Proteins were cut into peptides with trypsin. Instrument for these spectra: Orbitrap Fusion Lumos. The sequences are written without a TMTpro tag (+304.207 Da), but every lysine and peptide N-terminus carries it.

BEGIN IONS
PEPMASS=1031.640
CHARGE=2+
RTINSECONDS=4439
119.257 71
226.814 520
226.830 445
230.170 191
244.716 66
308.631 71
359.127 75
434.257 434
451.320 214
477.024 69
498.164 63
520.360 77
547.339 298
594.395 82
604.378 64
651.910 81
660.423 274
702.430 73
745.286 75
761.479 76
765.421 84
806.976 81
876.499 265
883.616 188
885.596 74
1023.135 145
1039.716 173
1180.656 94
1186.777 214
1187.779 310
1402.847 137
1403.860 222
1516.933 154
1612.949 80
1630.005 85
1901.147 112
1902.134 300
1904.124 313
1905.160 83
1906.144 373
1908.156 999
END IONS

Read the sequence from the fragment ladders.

In neutral form, the 2+ precursor at m/z 1031.640 has a mass of 2061.265 Da.

y ladder, starting at 19.018 for water plus a proton, read from the C-terminus:
y1 451.320: +432.302 = K(+304.21)
y2 883.616: +432.296 = K(+304.21)
y ion 1039.716: +156.100 = possibly R, or G + V (order not shown)
y ion 1186.777: +147.061 = F
y ion 1402.847: +216.070 = possibly D + T, or E + S (order not shown)
What is left from the last y ion to MH+: 659.43 = a stretch that the mass alone does not identify

b series, read from the N-terminus, starting from a proton (1.007):
b1 434.257: +433.250 = E with the terminal +304.21
b2 547.339: +113.082 = L/I
b3 660.423: +113.084 = L/I
b4 761.479: +101.056 = T
b5 876.499: +115.020 = D

These singly charged ions give only part of the sequence: ELLTDF[gap 156.100]KK. L is written for L/I.

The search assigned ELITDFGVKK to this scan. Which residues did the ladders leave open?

- GV: calculated 156.090, observed 156.100
Peptide mass: 2061.266 Da (calculated).

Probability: 99%
Identified fragments: 451.320 is y1 +K; 883.616 is y2 +K; 1039.716 is y4 +GV; 1186.777 is y5 +F; 1402.847 is y7 +TD; 434.257 is b1 +E; 547.339 is b2 +L; 660.423 is b3 +I; 761.479 is b4 +T; 876.499 is b5 +D; 1023.135 is precursor-NH3^2+; 1187.779 is y5 M+1; 1403.860 is y7 M+1